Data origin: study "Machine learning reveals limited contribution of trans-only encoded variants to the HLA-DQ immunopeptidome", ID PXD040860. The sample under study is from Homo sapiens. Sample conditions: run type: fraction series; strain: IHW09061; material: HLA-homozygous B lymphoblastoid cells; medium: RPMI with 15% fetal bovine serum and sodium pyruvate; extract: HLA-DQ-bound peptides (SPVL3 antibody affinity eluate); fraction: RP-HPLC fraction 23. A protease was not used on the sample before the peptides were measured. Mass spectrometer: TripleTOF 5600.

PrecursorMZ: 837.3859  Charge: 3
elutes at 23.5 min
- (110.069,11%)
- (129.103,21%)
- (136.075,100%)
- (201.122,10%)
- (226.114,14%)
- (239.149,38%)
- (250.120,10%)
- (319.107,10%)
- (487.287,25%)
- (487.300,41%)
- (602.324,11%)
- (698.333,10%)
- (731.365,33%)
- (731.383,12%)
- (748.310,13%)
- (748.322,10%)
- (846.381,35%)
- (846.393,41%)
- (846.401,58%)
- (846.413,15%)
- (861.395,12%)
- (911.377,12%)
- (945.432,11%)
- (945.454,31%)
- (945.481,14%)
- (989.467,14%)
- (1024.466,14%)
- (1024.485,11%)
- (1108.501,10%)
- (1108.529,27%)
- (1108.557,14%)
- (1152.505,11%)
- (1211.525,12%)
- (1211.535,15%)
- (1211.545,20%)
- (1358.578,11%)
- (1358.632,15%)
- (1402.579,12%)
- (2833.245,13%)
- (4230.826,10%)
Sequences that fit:
- LPKDDEYYQFCYVDEDGVVRG (0.99)
Formula: C112H160N26O38S | Calculated monoisotopic mass: 2509.1108 Da | Intensity explained: 47% | Bond coverage: 11 of 20 | Source protein: Calcium-binding and coiled-coil domain-containing protein 2 (CALCOCO2, Q13137) | Location: 98-118 | Protein's organism: Homo sapiens | Neutral mass: 2509.136 Da | Order not shown by the fragments: L1-E6, G17-G21
Annotated peaks:
m/z 136.075: Y immonium
m/z 487.300: y5
m/z 602.324: y6
m/z 698.333: b6
m/z 731.365: y7
m/z 748.310: PKDDEY internal
m/z 846.393: y8
m/z 861.395: b7
m/z 945.454: y9
m/z 1024.466: b8
m/z 1108.529: y10
m/z 1152.505: b9
m/z 1211.535: y11
m/z 1358.578: y12
m/z 1402.579: b11